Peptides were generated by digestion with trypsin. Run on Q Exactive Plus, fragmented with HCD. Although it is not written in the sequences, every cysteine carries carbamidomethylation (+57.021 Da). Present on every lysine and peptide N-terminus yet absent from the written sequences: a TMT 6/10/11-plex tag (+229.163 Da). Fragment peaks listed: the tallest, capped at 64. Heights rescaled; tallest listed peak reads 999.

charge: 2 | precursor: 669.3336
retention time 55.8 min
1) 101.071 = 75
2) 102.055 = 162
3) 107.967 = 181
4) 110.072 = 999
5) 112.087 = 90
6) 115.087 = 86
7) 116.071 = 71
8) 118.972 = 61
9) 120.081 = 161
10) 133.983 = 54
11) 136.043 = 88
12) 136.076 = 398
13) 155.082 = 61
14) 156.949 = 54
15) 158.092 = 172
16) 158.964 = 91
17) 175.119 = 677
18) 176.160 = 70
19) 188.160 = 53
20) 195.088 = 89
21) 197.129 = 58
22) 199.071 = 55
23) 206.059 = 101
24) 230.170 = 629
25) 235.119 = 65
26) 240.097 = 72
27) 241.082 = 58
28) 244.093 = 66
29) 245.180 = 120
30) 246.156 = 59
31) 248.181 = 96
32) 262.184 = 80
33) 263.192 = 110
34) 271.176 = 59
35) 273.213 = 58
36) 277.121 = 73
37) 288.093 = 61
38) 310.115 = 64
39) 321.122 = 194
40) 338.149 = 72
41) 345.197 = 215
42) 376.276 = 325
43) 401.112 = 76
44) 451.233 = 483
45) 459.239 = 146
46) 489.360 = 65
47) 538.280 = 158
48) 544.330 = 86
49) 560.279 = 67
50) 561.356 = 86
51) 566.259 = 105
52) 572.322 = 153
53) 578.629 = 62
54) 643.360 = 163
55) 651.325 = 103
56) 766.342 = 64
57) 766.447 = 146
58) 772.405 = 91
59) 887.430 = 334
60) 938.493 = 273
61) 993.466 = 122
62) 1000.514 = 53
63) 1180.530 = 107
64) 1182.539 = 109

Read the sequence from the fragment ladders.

Neutral mass 1336.653 Da (precursor m/z 669.3336, 2+).

From a start of water plus a proton (19.018), the y ions read from the C-terminal end:
y1 175.119: +156.101 = R
y2 338.149: +163.030 = M(+31.99)
y3 451.233: +113.084 = L/I
y4 566.259: +115.026 = D
y6 766.342: +200.083 = a gap consistent with A + E
y8 993.466: +227.124 = a gap consistent with A + R, or L/I + N, or Q + V
Between the last y ion and the whole peptide (MH+): 344.19 = D with the terminal +229.16

The b ladder begins at 1.007 (a proton) and is read from the N-terminus:
b1 345.197: +344.190 = D with the terminal +229.16
b2 459.239: +114.042 = N
b3 572.322: +113.083 = L/I
b4 643.360: +71.038 = A
b5 772.405: +129.045 = E
b6 887.430: +115.025 = D
b7 1000.514: +113.084 = L/I
What remains between the final b ion and the whole peptide (MH+, less water)? 319.14 = an unassigned stretch

The assignment is DNLAEDIM(diox)R, and calculation gives its mass as 1336.650 Da. These steps cannot tell L from I.

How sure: very likely, 90%
Peak labels:
Imm-E: 102.055
Imm-R-NH3: 112.087
y1-NH3: 158.092
y1: 175.119
cleaved tag: 230.170
y2-NH3: 321.122
y2: 338.149
b1: 345.197
y3: 451.233
b2: 459.239
a3: 544.330
y4: 566.259
b3: 572.322
b4: 643.360
y6: 766.342
b5: 772.405
b6: 887.430
y8: 993.466
b7: 1000.514